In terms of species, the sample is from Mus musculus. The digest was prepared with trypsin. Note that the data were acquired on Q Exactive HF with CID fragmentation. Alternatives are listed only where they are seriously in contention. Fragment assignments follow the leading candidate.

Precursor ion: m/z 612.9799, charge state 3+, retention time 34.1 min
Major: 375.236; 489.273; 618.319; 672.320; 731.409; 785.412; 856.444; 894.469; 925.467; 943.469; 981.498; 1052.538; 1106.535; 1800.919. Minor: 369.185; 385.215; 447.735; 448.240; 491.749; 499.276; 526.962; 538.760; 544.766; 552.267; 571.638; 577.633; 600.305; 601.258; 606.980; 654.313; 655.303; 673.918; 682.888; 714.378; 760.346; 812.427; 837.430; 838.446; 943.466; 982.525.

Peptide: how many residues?
Peptide length = 16 residues.

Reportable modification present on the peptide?
Yes, the following: deamidation on N5.

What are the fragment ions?
| m/z | ion |
|---|---|
| 375.236 | y3 +LSR |
| 489.273 | y4 +N |
| 618.319 | y5 +E |
| 731.409 | y6 +L |
| 894.469 | y7 +Y |
| 447.735 | y7(2+) |
| 981.498 | y8 +S |
| 1052.538 | y9 +A |
| 672.320 | b6 |
| 785.412 | b7 +L |
| 856.444 | b8 +A |
| 943.469 | b9 +S |
| 1106.535 | b10 +Y |
| 600.305 | y5-H2O |
| 714.378 | y6-NH3 |
| 654.313 | b6-H2O |
| 655.303 | b6-NH3 |
| 838.446 | b8-H2O |
| 925.467 | b9-H2O |
| 544.766 | b10-H2O(2+) |
| 606.980 | precursor-H2O(3+) |
| 448.240 | y7(2+) M+1 |

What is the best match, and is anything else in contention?
EKEIN(+0.98)GLASYLENLSR
Est. probability: 0.90

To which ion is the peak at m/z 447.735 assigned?
m/z 447.735 corresponds to y7(2+), i.e. the last 7 residues (YLENLSR), charge 2+.

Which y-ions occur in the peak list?
y3, y4, y5, y6, y7, y8 and y9.

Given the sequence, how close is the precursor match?
The deviation from the calculated m/z of 612.9828 is -4.7 ppm.